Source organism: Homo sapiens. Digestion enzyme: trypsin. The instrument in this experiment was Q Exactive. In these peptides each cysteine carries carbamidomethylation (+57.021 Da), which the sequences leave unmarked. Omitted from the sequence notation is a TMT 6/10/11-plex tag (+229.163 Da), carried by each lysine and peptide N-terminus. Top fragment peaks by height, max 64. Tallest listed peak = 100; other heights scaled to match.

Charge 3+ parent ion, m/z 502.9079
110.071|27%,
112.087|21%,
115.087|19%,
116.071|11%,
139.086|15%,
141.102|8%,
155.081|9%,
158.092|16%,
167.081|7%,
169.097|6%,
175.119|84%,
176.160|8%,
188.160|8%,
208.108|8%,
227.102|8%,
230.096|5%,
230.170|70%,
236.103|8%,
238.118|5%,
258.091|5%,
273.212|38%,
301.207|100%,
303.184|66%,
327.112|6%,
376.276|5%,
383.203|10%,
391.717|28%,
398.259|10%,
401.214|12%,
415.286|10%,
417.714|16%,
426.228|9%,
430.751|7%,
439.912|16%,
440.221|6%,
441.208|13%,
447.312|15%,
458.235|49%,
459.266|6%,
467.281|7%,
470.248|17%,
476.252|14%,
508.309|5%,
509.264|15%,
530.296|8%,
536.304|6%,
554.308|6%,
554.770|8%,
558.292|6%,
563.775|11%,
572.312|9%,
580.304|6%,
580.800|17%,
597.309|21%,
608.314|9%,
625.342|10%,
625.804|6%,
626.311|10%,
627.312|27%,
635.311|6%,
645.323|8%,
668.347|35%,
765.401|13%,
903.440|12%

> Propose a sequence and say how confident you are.
APCS(ph)PARGPER [99%]

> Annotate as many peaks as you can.
175.119 y1
401.214 y3
458.235 y4
391.717 y7^2
301.207 b1
398.259 b2
558.292 b3
158.092 y1-17
383.203 y3-18
440.221 y4-18
441.208 y4-17
597.309 y5-17
668.347 y6-17
765.401 y7-17
426.228 y8-98^2
554.770 y10-98^2
627.312 b4-98
476.252 b7-98^2
273.212 a1
530.296 a3
470.248 precursor-98^3
141.102 int(PA-28)
155.081 int(GP)
169.097 int(PA)
227.102 int(PE)
230.096 int(PC-28)
258.091 int(PC)
608.314 int(PARGPE)
112.087 imm. R-17
230.170 tag ion